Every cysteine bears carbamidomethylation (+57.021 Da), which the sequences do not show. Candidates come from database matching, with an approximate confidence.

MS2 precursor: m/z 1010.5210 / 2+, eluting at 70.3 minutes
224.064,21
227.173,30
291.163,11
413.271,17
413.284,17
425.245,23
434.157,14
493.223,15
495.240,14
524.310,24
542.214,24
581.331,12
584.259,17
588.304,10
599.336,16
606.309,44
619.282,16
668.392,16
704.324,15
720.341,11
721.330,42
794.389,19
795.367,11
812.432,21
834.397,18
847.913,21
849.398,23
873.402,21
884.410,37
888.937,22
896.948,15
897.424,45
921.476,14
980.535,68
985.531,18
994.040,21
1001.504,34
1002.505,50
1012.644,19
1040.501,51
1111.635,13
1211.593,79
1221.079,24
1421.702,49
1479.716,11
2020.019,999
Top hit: LLVSEGPNGLGVYDIN(deam)SGSK 95%
Chemical formula: C88H142N22O32; Theoretical neutral mass: 2019.0161 Da; Precursor error: +5.6 ppm; Taxon: Flavobacterium johnsoniae
Explained peaks: 227.17 = b2 | 291.16 = y3 | 413.27 = b4 | 493.22 = y5 | 524.31 = b5-H2O | 581.33 = b6-H2O | 588.30 = y6-H2O | 599.34 = b6 | 606.31 = y6 | 721.33 = y7 | 795.37 = y16-H2O++ | 847.91 = y17++ | 884.41 = y8 | 897.42 = y18++ | 980.54 = b10 | 1001.50 = prec-H2O++ | 1040.50 = y10 | 1421.70 = y14 | 2020.02 = prec

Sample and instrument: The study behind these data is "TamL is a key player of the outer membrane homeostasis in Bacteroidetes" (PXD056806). Organism of origin: Flavobacterium johnsoniae. The sample: medium: CYE medium. Enzymatic digestion was performed using trypsin. Measured on timsTOF Pro.